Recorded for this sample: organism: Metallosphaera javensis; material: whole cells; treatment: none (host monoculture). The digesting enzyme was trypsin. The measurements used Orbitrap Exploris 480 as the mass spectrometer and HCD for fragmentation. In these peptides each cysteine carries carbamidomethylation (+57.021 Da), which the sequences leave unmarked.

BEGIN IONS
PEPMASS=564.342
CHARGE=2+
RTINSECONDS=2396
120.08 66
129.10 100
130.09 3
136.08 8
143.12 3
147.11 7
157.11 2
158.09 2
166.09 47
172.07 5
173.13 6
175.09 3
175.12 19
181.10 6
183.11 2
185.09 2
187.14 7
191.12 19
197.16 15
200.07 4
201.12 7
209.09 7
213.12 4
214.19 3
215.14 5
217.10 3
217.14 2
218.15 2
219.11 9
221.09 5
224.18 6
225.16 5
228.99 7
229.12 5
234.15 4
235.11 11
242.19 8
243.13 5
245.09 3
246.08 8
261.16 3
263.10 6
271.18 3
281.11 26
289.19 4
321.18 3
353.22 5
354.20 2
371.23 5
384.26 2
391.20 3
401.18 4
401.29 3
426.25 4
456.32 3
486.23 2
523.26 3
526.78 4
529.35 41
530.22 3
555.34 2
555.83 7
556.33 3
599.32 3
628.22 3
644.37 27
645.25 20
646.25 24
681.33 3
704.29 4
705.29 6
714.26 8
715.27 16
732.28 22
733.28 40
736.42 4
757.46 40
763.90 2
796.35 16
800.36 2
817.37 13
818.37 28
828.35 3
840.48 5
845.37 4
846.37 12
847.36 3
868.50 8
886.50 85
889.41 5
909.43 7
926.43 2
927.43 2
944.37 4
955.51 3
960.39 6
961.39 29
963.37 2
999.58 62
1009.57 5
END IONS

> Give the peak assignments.
- 175.12: y1 +R
- 401.29: y3 +LI
- 529.35: y5 +GA
- 644.37: y6 +D
- 757.46: y7 +L
- 886.50: y8 +E
- 999.58: y9 +L
- 242.19: b2 +KL
- 371.23: b3 +E
- 840.48: b8
- 157.11: y1-H2O
- 158.09: y1-NH3
- 271.18: y2-NH3
- 384.26: y3-NH3
- 868.50: y8-H2O
- 224.18: b2-H2O
- 225.16: b2-NH3
- 353.22: b3-H2O
- 354.20: b3-NH3
- 214.19: a2
- 555.34: prec-H2O^2
- 555.83: prec-NH3^2

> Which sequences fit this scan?
KLELDGALIR
Confidence in the match: very high, 99%

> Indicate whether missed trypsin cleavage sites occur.
Missed sites: 1, after K1.

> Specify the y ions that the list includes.
y1, y3, y5, y6, y7, y8 and y9.

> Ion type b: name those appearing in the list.
b2, b3 and b8.

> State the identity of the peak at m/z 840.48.
That peak, m/z 840.48, is b8: the first 8 residues (KLELDGAL), charge 1+.